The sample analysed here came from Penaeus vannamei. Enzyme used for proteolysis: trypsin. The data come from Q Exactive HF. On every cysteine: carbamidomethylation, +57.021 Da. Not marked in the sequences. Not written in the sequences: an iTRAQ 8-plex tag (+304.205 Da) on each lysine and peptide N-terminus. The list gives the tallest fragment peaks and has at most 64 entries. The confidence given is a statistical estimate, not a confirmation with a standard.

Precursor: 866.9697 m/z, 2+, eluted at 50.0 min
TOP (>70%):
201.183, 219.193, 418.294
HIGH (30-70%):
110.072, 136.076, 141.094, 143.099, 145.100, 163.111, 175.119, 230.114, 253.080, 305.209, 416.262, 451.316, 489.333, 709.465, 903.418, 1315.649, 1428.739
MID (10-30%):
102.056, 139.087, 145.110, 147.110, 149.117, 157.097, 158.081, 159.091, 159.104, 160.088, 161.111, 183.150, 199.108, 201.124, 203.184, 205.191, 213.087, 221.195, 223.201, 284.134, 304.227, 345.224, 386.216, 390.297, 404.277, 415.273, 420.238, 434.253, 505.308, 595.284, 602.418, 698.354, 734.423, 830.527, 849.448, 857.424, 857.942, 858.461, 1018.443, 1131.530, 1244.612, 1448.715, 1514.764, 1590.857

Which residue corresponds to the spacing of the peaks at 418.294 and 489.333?
The interval measures 71.039 and matches alanine (A), residue mass 71.037.

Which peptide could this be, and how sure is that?
- LALLDENEDQLR | 0.99

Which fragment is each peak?
- 102.06: immonium E
- 175.12: y1+
- 390.30: a1+
- 416.26: y3+
- 418.29: b1+
- 489.33: b2+
- 602.42: b3+
- 830.53: b5+
- 858.46: parent-NH3++
- 903.42: y7+
- 1018.44: y8+
- 1131.53: y9+
- 1244.61: y10+
- 1315.65: y11+

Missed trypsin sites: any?
None.

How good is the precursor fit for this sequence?
Calc. m/z 866.9728, error -3.5 ppm.